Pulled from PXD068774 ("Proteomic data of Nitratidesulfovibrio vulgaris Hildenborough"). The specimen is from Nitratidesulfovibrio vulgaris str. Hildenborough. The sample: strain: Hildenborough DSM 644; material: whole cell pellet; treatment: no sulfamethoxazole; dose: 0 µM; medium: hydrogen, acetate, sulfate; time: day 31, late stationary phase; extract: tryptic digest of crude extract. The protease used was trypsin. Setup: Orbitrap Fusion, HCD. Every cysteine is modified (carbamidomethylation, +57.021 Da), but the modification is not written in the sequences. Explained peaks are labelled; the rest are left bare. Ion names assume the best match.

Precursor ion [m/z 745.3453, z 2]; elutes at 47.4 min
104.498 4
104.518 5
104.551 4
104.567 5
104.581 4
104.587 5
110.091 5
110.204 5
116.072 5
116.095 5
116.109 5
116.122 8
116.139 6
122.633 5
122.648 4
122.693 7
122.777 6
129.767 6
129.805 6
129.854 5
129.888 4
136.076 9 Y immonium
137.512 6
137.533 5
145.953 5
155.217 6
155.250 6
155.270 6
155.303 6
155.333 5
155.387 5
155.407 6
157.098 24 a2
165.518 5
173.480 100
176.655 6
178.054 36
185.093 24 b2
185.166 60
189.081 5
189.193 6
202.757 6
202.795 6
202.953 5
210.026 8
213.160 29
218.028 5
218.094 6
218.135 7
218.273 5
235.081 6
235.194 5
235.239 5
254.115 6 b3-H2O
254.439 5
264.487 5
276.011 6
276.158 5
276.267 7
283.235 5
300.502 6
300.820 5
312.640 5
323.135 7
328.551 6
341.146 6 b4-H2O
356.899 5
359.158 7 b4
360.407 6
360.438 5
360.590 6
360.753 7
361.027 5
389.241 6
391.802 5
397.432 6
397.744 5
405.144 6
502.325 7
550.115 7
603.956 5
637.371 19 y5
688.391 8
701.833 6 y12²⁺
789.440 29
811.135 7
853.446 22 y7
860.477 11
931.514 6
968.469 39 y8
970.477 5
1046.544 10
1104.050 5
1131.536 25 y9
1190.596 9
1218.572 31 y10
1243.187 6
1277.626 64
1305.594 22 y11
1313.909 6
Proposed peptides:
1. SPSSYDTDTFTIR (99%)
Mods: none
Precursor mass error: +1.9 ppm
Bonds covered: 7 of 12
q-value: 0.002
Cleavage: one end was not made by the enzyme